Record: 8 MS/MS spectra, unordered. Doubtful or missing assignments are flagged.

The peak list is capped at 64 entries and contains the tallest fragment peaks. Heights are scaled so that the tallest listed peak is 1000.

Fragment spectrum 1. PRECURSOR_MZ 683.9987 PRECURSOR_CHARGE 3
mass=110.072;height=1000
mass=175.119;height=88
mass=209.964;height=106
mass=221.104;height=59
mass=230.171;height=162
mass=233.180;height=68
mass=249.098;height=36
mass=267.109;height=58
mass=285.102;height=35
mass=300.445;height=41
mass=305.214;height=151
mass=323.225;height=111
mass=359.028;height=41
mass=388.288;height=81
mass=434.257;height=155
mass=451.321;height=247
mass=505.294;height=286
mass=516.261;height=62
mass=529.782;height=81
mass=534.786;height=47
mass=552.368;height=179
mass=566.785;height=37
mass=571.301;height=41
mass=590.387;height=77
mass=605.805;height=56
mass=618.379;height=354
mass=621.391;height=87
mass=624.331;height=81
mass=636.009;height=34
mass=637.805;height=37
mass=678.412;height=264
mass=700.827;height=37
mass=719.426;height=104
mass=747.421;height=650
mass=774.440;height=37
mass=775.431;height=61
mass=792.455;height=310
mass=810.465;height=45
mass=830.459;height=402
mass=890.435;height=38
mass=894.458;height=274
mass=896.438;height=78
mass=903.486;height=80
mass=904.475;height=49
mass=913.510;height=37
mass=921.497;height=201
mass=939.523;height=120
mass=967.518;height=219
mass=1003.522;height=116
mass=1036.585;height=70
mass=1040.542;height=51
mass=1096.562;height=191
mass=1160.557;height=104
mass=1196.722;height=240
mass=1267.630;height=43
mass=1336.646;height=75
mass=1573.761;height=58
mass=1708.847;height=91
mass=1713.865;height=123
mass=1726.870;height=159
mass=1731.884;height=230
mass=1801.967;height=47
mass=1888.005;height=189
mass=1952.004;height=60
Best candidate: [TMTpro]-EAIEM[Oxidation]HENGS[Phospho]TK[TMTpro]
Certainty: 99%
Precursor mass error: +0.4 ppm | Bond coverage: 10 of 11 | Species: Homo sapiens | Order taken from the database: G9-S10
Peak identities:
110.072: H immonium
747.421: b4
830.459: b5-64
618.379: b3
792.455: y5-98
505.294: b2
894.458: b5
678.412: y4-98
451.321: y1
967.518: b6-64
921.497: y6-98
1096.562: b7-64
552.368: y2
434.257: b1
305.214: intact tag
1160.557: b7
719.426: a4
621.391: y3-98
529.782: y7-98^2+
590.387: a3
516.261: b6^2+
267.109: int. HE
1267.630: b9-64
890.435: y5
637.805: b8^2+
700.827: b10-98^2+
249.098: int. HE-18
285.102: int. M[Oxidation]H

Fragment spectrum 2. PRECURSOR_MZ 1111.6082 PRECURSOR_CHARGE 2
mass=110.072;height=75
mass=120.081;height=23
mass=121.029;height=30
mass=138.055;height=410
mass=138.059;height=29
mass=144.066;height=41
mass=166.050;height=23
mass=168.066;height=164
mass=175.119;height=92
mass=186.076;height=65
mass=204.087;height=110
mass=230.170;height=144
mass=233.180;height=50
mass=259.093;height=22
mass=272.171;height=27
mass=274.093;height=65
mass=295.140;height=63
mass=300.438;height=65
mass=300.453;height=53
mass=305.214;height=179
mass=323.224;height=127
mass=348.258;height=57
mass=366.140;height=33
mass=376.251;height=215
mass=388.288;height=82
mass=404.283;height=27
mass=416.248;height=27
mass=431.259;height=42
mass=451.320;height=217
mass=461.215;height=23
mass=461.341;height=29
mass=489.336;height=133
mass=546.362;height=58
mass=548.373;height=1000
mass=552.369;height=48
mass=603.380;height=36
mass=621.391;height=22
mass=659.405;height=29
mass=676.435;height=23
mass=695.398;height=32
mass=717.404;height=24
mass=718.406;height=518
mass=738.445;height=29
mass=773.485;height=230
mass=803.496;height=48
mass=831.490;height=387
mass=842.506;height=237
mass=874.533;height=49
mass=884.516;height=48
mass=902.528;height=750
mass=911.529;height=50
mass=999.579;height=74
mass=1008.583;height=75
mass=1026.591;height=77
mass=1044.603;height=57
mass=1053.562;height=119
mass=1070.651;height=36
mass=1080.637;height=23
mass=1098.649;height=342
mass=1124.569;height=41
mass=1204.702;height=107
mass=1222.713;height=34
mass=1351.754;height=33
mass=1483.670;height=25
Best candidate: [TMTpro]-ALGGDLAPVPSS[Phospho]PQPK[TMTpro]
Certainty: 95%
Competing matches: [TMTpro]-ALGGDLAPVPS[Phospho]SPQPK[TMTpro], probability 5%
Precursor mass error: +0.6 ppm | Bond coverage: 13 of 15 | Species: Homo sapiens | Order taken from the database: P10-S12
Peak identities, taking the likeliest candidate:
548.373: y2
902.528: b7
718.406: b5
831.490: b6
1098.649: b9
842.506: y5-98
773.485: y4
451.320: y1
376.251: b1
305.214: intact tag
489.336: b2
1026.591: y7-98
999.579: b8
546.362: b3
348.258: a1
874.533: a7
803.496: a6
884.516: b7-18
1124.569: y7
603.380: b4
1070.651: a9
1222.713: y9-98
1351.754: b12-98
461.341: a2
659.405: y3-17
676.435: y3
1080.637: b9-18

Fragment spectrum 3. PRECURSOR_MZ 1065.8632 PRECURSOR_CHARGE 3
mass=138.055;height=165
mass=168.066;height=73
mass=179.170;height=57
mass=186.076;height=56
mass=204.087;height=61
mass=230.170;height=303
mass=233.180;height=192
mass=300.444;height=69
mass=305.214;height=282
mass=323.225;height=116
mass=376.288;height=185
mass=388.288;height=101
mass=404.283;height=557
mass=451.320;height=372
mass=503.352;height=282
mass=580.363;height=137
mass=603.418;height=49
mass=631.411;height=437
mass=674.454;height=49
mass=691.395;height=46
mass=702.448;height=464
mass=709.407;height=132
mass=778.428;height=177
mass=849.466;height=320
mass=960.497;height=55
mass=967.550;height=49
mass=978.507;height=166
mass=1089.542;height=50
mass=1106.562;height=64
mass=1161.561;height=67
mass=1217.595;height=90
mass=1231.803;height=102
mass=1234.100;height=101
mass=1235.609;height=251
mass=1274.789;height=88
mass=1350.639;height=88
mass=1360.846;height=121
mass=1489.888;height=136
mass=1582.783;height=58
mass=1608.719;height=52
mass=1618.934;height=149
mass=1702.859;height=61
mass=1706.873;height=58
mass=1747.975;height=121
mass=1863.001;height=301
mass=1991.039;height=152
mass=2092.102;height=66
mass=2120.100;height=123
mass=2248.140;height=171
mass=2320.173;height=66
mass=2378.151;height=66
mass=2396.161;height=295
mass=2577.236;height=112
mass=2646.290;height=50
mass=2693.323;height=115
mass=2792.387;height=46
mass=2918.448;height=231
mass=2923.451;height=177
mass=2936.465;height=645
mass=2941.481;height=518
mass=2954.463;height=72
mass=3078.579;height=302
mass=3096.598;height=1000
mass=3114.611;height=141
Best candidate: [TMTpro]-VVQAPK[TMTpro]EEEEDEQEAS[Phospho]EEK[TMTpro]
Certainty: 99%
Precursor mass error: -0.4 ppm | Bond coverage: 15 of 18 | Species: Homo sapiens | Order taken from the database: P5-K6, E12-Q13, E14-A15
Peak identities:
404.283: b1
702.448: b4
631.411: b3
451.320: y1
849.466: y5-98
1863.001: b11
2396.161: y15-98
503.352: b2
305.214: intact tag
1235.609: y8-98
376.288: a1
778.428: y4-98
978.507: y6-98
1618.934: b9
580.363: y2
1489.888: b8
709.407: y3
2120.100: b13
1360.846: b7
1747.975: b10
1231.803: b6
1234.100: y16-98^2+
1350.639: y9-98
2320.173: b15
2092.102: a13
1106.562: y7-98
1608.719: y11-98
674.454: a4
603.418: a3
691.395: y3-18

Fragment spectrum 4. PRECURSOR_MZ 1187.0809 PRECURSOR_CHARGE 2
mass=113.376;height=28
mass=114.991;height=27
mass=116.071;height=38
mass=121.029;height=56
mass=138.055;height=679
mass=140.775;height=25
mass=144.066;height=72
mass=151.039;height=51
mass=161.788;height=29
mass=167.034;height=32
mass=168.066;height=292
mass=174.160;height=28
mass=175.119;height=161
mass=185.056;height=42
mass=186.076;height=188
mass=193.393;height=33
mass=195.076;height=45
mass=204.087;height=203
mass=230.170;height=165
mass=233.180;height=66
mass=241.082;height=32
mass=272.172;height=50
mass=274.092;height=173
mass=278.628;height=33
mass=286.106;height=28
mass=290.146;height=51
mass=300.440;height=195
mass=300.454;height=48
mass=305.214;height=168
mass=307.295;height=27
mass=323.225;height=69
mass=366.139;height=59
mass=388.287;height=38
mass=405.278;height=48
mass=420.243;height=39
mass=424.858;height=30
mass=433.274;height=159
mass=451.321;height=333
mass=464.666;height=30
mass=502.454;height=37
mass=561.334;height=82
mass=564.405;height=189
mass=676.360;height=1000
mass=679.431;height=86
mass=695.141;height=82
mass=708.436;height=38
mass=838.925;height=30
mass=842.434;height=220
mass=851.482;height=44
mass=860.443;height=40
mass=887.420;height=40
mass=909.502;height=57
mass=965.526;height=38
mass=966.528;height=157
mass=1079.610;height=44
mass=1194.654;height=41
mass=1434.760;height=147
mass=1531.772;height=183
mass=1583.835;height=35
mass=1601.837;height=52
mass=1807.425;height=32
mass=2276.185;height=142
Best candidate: [TMTpro]-QQDPSPGS[Phospho]NLGGGDDLK[TMTpro]
Certainty: 80%
Competing matches: [TMTpro]-QQDPS[Phospho]PGSNLGGGDDLK[TMTpro], probability 20%
Species: Homo sapiens
Peak identities, taking the likeliest candidate:
676.360: b3
451.321: y1
842.434: b5-18
564.405: y2
305.214: intact tag
433.274: b1
679.431: y3
561.334: b2
405.278: a1
851.482: y5
860.443: b5
965.526: y7

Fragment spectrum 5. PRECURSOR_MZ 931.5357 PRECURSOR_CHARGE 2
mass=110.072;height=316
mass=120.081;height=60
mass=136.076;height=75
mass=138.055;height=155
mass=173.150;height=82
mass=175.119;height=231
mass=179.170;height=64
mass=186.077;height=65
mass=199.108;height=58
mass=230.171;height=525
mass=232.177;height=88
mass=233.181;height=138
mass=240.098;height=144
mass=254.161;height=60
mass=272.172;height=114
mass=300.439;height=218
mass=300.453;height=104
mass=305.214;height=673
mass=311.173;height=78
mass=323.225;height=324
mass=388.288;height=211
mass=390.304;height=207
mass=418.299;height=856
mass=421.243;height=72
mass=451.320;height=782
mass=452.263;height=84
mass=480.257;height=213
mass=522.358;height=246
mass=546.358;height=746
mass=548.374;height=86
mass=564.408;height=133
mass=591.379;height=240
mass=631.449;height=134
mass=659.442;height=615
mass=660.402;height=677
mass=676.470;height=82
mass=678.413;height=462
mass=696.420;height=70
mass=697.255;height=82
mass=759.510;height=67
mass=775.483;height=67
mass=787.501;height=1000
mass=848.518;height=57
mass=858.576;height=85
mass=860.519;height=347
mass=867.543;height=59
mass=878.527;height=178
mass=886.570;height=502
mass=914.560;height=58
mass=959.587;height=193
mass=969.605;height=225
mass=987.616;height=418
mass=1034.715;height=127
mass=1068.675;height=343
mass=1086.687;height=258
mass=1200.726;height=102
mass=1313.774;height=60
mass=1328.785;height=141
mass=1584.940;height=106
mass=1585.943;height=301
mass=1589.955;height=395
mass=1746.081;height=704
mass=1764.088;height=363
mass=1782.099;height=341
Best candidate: [TMTpro]-LQLQVTVSS[Phospho]AK[TMTpro]
Certainty: 95%
Precursor mass error: -0.1 ppm | Bond coverage: 9 of 10 | Species: Homo sapiens | Order taken from the database: S8-S9
Peak identities:
787.501: b4
418.299: b1
451.320: y1
546.358: b2
305.214: intact tag
659.442: b3
886.570: b5
678.413: y4-98
987.616: b6
1068.675: b7-18
1086.687: b7
522.358: y2
591.379: y3-98
969.605: b6-18
390.304: a1
878.527: y6-98
631.449: a3
858.576: a5
759.510: a4
1313.774: b10-98

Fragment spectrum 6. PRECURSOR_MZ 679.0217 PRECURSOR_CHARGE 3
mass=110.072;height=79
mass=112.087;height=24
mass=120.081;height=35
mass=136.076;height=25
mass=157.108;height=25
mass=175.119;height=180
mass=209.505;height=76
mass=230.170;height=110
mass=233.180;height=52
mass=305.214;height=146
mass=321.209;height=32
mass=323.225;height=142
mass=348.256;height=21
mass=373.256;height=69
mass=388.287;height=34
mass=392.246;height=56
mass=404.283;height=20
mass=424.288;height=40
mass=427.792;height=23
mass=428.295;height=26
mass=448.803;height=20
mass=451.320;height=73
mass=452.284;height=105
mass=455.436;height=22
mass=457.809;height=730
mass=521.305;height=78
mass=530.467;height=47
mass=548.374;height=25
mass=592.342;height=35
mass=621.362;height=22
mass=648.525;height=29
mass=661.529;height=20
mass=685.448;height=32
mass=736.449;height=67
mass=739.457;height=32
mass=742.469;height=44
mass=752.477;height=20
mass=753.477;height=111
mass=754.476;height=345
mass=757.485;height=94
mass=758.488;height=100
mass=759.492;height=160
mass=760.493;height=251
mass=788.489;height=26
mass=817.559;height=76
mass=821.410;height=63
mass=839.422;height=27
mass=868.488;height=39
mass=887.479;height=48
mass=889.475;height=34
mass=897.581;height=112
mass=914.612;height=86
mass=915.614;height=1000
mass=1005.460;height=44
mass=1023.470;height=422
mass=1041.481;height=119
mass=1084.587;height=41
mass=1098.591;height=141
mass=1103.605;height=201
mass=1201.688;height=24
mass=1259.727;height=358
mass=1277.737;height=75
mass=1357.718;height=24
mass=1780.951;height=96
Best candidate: [TMTpro]-FS[Phospho]AGGDSDPPLK[TMTpro]R
Certainty: 75%
Competing matches: [TMTpro]-FSAGGDS[Phospho]DPPLK[TMTpro]R, probability 25%
Species: Homo sapiens
Peak identities, taking the likeliest candidate:
457.809: y5^2+
1023.470: b8-98
175.119: y1
305.214: intact tag
897.581: y5-17
452.284: b1
914.612: y5
521.305: b2-98
817.559: y4
821.410: b6-98
424.288: a1
592.342: b3-98
120.081: F immonium
157.108: y1-18
112.087: R-17 immonium

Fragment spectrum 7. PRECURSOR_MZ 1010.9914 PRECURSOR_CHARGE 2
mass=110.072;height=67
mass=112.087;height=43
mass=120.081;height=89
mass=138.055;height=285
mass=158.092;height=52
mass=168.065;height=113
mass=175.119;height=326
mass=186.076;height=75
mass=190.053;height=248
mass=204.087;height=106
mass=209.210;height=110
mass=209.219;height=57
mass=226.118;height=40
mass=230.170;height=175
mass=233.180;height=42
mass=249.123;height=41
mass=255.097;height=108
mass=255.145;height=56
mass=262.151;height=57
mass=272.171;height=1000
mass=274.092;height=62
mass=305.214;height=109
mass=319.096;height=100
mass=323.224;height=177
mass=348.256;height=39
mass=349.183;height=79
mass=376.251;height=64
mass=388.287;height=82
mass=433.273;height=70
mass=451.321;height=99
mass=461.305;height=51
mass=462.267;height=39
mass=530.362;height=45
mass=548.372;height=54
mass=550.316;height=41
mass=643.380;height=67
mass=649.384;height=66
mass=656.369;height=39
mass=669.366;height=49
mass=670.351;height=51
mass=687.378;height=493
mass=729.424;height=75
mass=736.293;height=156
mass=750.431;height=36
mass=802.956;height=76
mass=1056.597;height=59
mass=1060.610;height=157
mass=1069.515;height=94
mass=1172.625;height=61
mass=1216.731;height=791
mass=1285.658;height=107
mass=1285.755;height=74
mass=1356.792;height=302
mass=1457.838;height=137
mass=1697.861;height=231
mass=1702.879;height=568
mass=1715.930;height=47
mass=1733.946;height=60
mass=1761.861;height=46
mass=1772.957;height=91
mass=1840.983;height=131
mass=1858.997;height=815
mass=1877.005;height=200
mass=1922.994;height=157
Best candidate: [Acetyl]-M[Oxidation]EFTAS[Phospho]PK[TMTpro]PQLSSR
Certainty: 99%
Precursor mass error: +1.0 ppm | Bond coverage: 8 of 13 | Species: Homo sapiens | Order taken from the database: F3-S6, P7-K8, P9-Q10
Peak identities:
1216.731: y8
1702.879: y12
687.378: y6
175.119: y1
1356.792: y10-98
190.053: b1
1457.838: y11-98
305.214: intact tag
255.097: b2-64
319.096: b2
120.081: F immonium
349.183: y3
802.956: y12-98^2+
729.424: y11-98^2+
1285.755: y9-98
643.380: y9-98^2+
1733.946: y13-98
262.151: y2
158.092: y1-17
670.351: y6-17
669.366: y6-18
112.087: R-17 immonium
462.267: y4

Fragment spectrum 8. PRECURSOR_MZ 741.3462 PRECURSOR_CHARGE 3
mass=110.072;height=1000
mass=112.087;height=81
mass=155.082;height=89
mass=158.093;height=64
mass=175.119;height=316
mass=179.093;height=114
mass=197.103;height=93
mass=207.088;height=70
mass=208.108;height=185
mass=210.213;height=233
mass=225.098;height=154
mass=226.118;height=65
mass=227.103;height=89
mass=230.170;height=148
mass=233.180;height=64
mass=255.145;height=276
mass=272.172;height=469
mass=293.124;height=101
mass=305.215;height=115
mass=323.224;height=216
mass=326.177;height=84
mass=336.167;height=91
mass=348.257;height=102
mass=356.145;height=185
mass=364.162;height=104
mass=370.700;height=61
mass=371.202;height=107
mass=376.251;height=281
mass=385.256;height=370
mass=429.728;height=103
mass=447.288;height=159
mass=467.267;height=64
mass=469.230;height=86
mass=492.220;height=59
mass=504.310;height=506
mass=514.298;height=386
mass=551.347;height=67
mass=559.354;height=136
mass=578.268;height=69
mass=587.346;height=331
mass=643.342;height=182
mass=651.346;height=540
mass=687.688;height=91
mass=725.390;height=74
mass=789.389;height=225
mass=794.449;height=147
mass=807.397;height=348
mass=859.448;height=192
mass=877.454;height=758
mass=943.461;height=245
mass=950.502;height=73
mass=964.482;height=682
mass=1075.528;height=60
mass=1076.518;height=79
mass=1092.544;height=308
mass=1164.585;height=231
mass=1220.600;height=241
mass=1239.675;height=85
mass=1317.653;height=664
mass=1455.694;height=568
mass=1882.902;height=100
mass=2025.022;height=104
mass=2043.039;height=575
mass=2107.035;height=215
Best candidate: [TMTpro]-AAGM[Oxidation]SS[Phospho]PGAQSHPEELPR
Certainty: 85%
Competing matches: [TMTpro]-AAGM[Oxidation]S[Phospho]SPGAQSHPEELPR, probability 15%
Precursor mass error: +0.4 ppm | Bond coverage: 15 of 17 | Species: Homo sapiens | Order taken from the database: S5-S6, G8-A9
Peak identities, taking the likeliest candidate:
110.072: H immonium
877.454: y7
964.482: y8
1317.653: y12
651.346: b4
504.310: b3
272.172: y2
514.298: y4
385.256: y3
807.397: b6-98
587.346: b4-64
175.119: y1
1092.544: y9
376.251: b1
255.145: y2-17
1220.600: y11
859.448: y7-18
356.145: int. PEE
643.342: y5
447.288: b2
225.098: int. SH
305.215: intact tag
364.162: int. HPE
348.257: a1
197.103: int. SH-28
155.082: int. PG
227.103: int. PE
469.230: int. PEEL
112.087: R-17 immonium
207.088: int. SH-18
578.268: int. PGAQSH
226.118: int. PGA
158.093: y1-17
370.700: y6^2+

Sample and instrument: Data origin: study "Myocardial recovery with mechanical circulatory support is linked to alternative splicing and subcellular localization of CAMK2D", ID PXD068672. Sample species: Homo sapiens. SP3 digestion with Lys-C/trypsin, serial TiO2 then Fe-NTA phosphopeptide enrichment, TMTpro labelling, high-pH reversed-phase fractionation into 12 fractions, nanoLC C18 on Q Exactive HF-X, MS2 by HCD. Protein cleavage by trypsin. Acquired on Q Exactive HF-X. Where isotope peaks gave a fragment's charge, it was converted to its singly charged m/z.